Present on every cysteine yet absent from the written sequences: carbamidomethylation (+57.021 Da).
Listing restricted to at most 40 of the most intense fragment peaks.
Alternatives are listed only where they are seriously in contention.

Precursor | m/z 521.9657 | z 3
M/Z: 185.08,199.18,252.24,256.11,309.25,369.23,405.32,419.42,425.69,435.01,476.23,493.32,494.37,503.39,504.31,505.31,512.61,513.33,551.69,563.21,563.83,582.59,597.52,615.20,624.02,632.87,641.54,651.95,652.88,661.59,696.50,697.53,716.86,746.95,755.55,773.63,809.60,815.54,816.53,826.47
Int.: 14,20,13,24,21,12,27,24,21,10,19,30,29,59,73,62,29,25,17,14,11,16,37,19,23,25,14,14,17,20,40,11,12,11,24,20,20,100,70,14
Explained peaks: {"y5": 597.52, "y6": 696.50, "y7": 809.60, "y7^2": 405.32, "y11^2": 632.87, "y12^2": 661.59, "b7": 755.55, "b8^2": 435.01, "y6 M+1": 697.53}
Rank 1: EIGNDLLIVQNLSK(+8.01)
Estimated probability: 0.50
Not ruled out: -
Measured neutral mass: 1562.875 Da

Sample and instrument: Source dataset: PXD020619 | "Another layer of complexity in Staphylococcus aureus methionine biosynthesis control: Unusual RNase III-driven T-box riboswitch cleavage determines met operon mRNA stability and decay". Derived from Staphylococcus aureus subsp. aureus str. Newman. Sample conditions: strain: Newman; material: cells; medium: chemically defined medium without methionine; treatment: methionine addition after methionine deprivation; dose: 10 mM methionine. The proteins had been digested by trypsin. Low-resolution MS/MS; allow 0.5 m/z on fragment masses.